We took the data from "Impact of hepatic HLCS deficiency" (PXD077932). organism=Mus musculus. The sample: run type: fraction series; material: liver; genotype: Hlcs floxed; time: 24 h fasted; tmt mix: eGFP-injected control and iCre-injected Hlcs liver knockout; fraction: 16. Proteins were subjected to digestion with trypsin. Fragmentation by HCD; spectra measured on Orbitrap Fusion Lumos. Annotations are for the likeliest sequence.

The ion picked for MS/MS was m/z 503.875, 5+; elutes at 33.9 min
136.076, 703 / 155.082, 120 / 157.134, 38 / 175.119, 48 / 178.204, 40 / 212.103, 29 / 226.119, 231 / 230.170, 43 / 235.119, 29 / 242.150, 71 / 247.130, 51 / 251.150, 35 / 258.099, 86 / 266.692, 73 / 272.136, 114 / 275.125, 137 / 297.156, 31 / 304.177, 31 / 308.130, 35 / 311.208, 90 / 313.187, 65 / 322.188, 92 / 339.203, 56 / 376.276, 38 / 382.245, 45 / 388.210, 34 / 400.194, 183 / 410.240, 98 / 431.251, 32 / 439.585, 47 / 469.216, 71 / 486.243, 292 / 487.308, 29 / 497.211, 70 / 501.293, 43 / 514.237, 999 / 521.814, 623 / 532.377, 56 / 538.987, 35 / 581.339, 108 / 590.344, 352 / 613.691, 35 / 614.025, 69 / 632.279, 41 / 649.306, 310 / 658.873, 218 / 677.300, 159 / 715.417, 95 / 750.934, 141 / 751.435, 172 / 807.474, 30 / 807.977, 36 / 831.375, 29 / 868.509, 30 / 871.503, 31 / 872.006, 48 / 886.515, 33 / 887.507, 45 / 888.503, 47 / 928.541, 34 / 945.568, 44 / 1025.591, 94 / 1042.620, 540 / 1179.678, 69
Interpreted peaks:
175.119  y1 +R
532.377  y2 +K(+229.16)
266.692  y2^2
945.568  y6
1042.620  y7 +P
521.814  y7^2
1179.678  y8 +H
590.344  y8^2
658.873  y9^2 +H
439.585  y9^3
715.417  y10^2 +I
750.934  y11^2 +A
807.474  y12^2 +I
871.503  y14^2 +GA
581.339  y14^3
613.691  y15^3 +P
272.136  b2 +RD
400.194  b3 +Q
514.237  b4 +N
677.300  b5 +Y
831.375  b7 +PG
928.541  y6-NH3
1025.591  y7-NH3
497.211  b4-NH3
486.243  a4
649.306  a5
155.082  int. PG
212.103  int. PN
226.119  int. PGA
235.119  int. HP
242.150  int. GAI
247.130  int. HH-CO
251.150  int. IH
275.125  int. HH
313.187  int. GAIA
322.188  int. AIH
339.203  int. PGAI
388.210  int. IHH
410.240  int. PGAIA
487.308  int. EK(+229.16)
868.509  int. PNVAEK(+229.16)
136.076  imm(Y)
230.170  cleaved tag
614.025  y15^3 M+1
751.435  y11^2 M+1
807.977  y12^2 M+1
872.006  y14^2 M+1
Candidate peptides:
1. RDQNYPGAIAIHHPNVAEK(+229.16)R: 99%
Modifications: a TMT 6/10/11-plex tag on K19 | Elemental formula: C107[13C]4H176N35[15N]O31 | Calculated mass: 2514.3407 Da | Intensity explained: 90% | Backbone bonds with an ion: 15 of 19 | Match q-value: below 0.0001 | Source protein: Protease 1 (P15636) | Neutral mass: 2514.339 Da